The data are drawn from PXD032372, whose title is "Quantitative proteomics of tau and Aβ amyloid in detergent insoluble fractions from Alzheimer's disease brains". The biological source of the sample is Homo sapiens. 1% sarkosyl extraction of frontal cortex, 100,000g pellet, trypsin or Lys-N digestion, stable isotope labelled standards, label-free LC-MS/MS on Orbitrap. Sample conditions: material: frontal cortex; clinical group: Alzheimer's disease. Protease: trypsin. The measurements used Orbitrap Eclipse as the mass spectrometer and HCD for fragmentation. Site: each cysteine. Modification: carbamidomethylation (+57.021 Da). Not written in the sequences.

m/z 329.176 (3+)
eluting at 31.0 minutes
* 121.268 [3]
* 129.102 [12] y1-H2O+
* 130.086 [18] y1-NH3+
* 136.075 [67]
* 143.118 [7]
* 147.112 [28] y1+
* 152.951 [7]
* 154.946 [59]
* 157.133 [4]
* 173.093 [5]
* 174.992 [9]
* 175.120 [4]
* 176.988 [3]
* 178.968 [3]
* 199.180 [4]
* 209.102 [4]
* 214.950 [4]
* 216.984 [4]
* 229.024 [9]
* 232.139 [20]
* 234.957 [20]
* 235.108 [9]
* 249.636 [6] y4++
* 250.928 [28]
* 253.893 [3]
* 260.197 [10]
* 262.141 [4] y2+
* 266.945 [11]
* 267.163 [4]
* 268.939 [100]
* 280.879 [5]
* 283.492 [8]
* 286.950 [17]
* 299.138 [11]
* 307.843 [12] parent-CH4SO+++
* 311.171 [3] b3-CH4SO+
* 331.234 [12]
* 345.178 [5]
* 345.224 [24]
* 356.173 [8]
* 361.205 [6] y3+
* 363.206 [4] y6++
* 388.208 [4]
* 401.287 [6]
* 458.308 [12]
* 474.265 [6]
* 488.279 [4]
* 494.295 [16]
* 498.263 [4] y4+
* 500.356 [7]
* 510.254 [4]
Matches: {"M(ox)LNIHVDK": 0.90}
Mods: oxidation on M1; Calculated mass: 984.5063 Da; Matched intensity: 15%; Bonds covered: 5 of 7; Species: Homo sapiens; Stretches of unproven order: M1-L2, N3-I4